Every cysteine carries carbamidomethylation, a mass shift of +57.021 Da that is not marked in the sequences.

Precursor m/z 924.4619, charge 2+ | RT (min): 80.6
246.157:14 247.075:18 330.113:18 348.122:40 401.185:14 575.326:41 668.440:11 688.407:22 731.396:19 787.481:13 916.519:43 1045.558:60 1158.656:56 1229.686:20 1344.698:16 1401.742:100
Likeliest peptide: MDTVGDALEEVLSK(gg)AR
Posterior probability: 99%
Also possible: none
Elemental formula: C76H130N22O29S
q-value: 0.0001
From protein: Growth arrest and DNA damage-inducible protein GADD45 alpha (Gadd45a, P48316)
Species: Mus musculus
Measured neutral mass: 1846.909 Da
Peak assignments:
246.157 14 y2
247.075 18 b2
330.113 18 b3-H2O
348.122 40 b3
401.185 14 unassigned
575.326 41 y4
668.440 11 unassigned
688.407 22 y5
731.396 19 unassigned
787.481 13 y6
916.519 43 y7
1045.558 60 y8
1158.656 56 y9
1229.686 20 y10
1344.698 16 y11
1401.742 100 y12

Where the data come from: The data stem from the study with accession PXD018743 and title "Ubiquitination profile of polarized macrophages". Species sampled: Mus musculus. Sample conditions: material: macrophages; treatment: interleukin-4; extract: K-ε-GG ubiquitin remnant peptide enrichment. The proteins were cleaved with trypsin. Instrument: Q Exactive (fragmentation by HCD).